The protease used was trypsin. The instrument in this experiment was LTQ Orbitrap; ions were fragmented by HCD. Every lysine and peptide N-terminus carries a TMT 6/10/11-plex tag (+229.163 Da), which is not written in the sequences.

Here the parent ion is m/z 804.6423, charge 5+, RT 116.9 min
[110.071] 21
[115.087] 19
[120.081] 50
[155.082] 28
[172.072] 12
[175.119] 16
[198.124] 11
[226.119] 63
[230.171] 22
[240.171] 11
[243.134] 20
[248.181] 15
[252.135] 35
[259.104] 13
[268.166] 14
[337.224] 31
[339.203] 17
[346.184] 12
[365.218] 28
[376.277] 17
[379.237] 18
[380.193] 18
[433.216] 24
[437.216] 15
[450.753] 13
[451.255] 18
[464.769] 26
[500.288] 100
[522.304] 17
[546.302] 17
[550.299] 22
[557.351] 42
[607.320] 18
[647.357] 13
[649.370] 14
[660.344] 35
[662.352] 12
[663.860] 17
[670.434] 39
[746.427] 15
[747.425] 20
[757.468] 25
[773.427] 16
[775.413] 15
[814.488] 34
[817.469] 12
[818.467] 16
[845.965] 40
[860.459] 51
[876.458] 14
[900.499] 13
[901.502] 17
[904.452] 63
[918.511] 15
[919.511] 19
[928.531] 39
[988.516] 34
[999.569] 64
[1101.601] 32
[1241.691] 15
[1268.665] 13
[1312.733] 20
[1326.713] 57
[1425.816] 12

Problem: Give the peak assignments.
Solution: b8 (999.57); GPA internal (226.12); y12 (1326.71); y8 (860.46); b3 (557.35); y16^2+ (845.97); b4 (670.43); b7 (928.53); PPG internal (252.14); y6 (660.34); y9 (988.52); b6 (814.49); y10 (1101.60); LPPG internal (365.22); b5 (757.47); y4 (433.22); PPGQGL internal (550.30); whole tag (230.17); b11 (1312.73); PPGQ internal (380.19); ALPP internal (379.24); LPQ internal (339.20); y5 (546.30); y12^2+ (663.86); y7 (773.43); y1 (175.12); b10 (1241.69); PPGQG internal (437.22); LGP internal (268.17); SGN internal (259.10); y3 (346.18); b12 (1425.82)

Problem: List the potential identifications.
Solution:
#1 VLDLSGNALEALPPGQGLGPAEPPGLPQLQSLNLSGNR (prob. 0.99)

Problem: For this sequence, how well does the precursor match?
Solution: Using the theoretical m/z of 804.6411, one obtains an error of +1.5 ppm.

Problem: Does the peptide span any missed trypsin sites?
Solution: No.

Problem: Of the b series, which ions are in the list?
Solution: b3, b4, b5, b6, b7, b8, b10, b11 and b12.